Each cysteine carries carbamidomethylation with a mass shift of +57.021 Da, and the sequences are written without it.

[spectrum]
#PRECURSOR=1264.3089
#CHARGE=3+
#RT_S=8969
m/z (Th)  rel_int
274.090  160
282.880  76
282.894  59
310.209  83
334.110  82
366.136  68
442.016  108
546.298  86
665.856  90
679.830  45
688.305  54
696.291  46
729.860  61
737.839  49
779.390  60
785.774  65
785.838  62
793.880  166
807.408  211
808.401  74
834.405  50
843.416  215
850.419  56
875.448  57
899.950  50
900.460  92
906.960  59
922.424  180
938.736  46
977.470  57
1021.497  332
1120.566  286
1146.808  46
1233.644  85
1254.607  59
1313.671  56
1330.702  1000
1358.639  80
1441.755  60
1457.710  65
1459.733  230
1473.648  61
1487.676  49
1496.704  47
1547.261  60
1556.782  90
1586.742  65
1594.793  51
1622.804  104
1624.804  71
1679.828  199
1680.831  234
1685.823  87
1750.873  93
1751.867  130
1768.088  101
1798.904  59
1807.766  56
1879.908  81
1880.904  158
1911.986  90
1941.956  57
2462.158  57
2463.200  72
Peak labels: y5 (546.298), y7 (807.408), y8 (922.424), y9 (1021.497), y10 (1120.566), y11 (1233.644), y12 (1330.702), y12++ (665.856), y13 (1459.733), y14 (1622.804), y15 (1679.828), y16 (1750.873), y17 (1879.908), b14 (1358.639), b14++ (679.830), b15 (1457.710), b16 (1556.782), b17 (1685.823), b17++ (843.416), b18 (1798.904), b18++ (899.950), b19 (1911.986), y12-NH3 (1313.671), y13-H2O (1441.755), y32-H2O++ (1680.831), b17-H2O++ (834.405), PIV internal (310.209), b18++ iso1 (900.460), y16 iso1 (1751.867), y17 iso1 (1880.904)
Best hit: VLVTGGGGYIGSHCVVELIEAGYEPIVVDNFSNAVR [probable, 90%]
Modified residues: only the fixed ones
Calculated monoisotopic mass: 3789.9036 Da
Intensity explained: 67%
Cleavages seen: 17 of 35
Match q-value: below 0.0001

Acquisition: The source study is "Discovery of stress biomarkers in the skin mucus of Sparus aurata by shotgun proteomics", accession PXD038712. Organism(s): Sparus aurata. Conditions of this sample: material: skin mucus; treatment: hypoxia. Protease for the digest: trypsin. Spectra from Q Exactive.